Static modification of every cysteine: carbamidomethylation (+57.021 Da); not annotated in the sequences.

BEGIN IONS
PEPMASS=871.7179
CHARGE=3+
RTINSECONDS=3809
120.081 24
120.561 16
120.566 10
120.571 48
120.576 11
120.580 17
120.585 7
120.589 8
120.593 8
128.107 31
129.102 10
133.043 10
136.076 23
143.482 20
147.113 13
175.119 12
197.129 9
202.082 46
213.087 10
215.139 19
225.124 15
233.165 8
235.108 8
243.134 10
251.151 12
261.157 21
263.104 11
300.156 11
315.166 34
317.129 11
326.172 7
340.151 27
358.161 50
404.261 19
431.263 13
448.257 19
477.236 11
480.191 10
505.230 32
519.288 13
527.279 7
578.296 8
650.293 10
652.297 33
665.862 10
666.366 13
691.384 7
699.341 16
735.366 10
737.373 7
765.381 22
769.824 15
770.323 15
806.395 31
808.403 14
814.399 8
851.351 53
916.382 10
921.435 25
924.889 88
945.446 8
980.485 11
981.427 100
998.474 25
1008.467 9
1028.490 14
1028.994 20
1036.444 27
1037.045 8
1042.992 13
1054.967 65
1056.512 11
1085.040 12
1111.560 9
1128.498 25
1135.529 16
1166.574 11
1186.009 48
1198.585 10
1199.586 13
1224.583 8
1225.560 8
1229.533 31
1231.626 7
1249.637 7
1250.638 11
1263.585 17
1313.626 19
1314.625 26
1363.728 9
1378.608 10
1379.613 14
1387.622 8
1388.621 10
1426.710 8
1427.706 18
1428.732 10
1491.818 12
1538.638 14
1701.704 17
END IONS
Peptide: [+42.0106]-ISDFFLFYCDQVDDATDDTRK
Estimated confidence: 85%
Other candidates: none of these 15%
Modifications: acetylation on the N-terminus; Chemical formula: C115H165N27O41S; Error: -2.2 ppm; Bonds covered: 18 of 20; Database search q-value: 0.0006; From protein: Condensin complex subunit 1 (dpy-28, Q9U2M1); Location: 984-1004; Species: Caenorhabditis elegans; Order taken from the database: T16-D17, T19-R20
Fragment assignments: y1 147.113, y3 404.261, y4 519.288, y6 735.366, y7 806.395, y8 921.435, y9 1036.444, y10 1135.529, y11 1263.585, y12 1378.608, y13 1538.638, y13²⁺ 769.824, y14 1701.704, y14²⁺ 851.351, y15²⁺ 924.889, y16²⁺ 981.427, y17²⁺ 1054.967, y18²⁺ 1128.498, y19²⁺ 1186.009, y20²⁺ 1229.533, b2 243.134, b3 358.161, b4 505.230, b5 652.297, b6 765.381, y1-H2O 129.102, y15-NH3²⁺ 916.382, b2-H2O 225.124, b3-H2O 340.151, a1 128.107, a2 215.139, a4 477.236, FL-CO internal 233.165, DF-CO internal 235.108, FL internal 261.157, DF internal 263.104, Imm-F 120.081, Imm-C(cam) 133.043, Imm-Y 136.076, y13²⁺ 13C 770.323, y12 13C 1379.613

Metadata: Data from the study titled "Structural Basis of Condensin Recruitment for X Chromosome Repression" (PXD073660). The analysed material came from Caenorhabditis elegans. Recorded for this sample: treatment: BS3 cross-linking; dose: 0.5 mM BS3; extract: in-gel trypsin digest of cross-linked bands. The peptides come from proteins digested with trypsin. Analysis was carried out on Orbitrap Ascend.